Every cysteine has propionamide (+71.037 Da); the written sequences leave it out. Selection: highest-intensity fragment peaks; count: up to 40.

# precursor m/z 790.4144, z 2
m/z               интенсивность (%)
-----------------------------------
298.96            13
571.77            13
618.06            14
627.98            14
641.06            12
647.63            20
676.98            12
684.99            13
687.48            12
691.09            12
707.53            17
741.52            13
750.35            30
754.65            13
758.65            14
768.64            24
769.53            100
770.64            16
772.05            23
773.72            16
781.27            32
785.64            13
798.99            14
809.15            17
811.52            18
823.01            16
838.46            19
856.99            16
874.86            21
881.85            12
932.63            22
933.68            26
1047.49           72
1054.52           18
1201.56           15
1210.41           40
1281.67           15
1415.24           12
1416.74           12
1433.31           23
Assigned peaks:
* 769.53 = y8
* 932.63 = y9 +Y
* 1047.49 = y10 +D
* 1210.41 = y11 +Y
* 1281.67 = y12 +A
* 676.98 = y13++ +A
* 298.96 = b3 +INA
* 811.52 = b7
* 1416.74 = b14-NH3
* 781.27 = precursor-H2O++
* 770.64 = y8 13C
Match: INAAYDYGGPQLAVK
Certainty: 99%
Mods: none | Taxon: Eubacterium maltosivorans | Observed mass: 1578.814 Da | Residues the ladder does not order: I1-N2, G8-K15

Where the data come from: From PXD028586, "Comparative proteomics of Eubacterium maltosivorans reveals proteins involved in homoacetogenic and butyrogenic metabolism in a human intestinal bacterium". Material from Eubacterium maltosivorans was analysed. The sample: material: cells; time: late exponential phase. Digestion of the proteins employed trypsin. The fragmentation method was CID, and the measurements were made on LTQ Orbitrap. The fragment scans are low resolution (about ±0.5 m/z).